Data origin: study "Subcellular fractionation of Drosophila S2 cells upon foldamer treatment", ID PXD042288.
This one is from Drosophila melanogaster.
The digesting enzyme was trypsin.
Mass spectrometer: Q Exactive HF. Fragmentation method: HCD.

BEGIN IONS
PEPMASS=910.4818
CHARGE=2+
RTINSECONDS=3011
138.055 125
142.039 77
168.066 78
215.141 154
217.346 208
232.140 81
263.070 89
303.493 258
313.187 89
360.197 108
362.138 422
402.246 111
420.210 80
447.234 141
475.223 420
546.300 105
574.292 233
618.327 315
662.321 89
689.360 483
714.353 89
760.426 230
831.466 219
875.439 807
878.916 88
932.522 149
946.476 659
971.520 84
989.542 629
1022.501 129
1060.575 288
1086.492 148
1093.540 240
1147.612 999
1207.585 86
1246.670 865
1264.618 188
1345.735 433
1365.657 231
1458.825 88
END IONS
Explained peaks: 232.140 -> y2 +GR | 402.246 -> y4 +GI | 760.426 -> y8 | 831.466 -> y9 +A | 932.522 -> y10 +T | 989.542 -> y11 +G | 1060.575 -> y12 +A | 1147.612 -> y13 +S | 1246.670 -> y14 +V | 1345.735 -> y15 +V | 1458.825 -> y16 +I | 362.138 -> b3 +VDM(+15.99) | 475.223 -> b4 +I | 574.292 -> b5 +V | 971.520 -> y11-H2O | 215.141 -> internal-TI | 263.070 -> internal-DM(+15.99) | 360.197 -> internal-M(+15.99)IV
Plausible peptides:
* VDM(+15.99)IVVSAGTAGTISGIGR	99%
Modified residues: oxidation on M3 | Calculated monoisotopic mass: 1818.9509 Da | Bond coverage: 11 of 18 | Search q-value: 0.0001 | Protein match: Cystathionine beta-synthase (Cbs, Q9VRD9) | Protein positions: 217-235 | Residues whose order the peaks leave open: V1-M3, G12-S15, G16-I17, G18-R19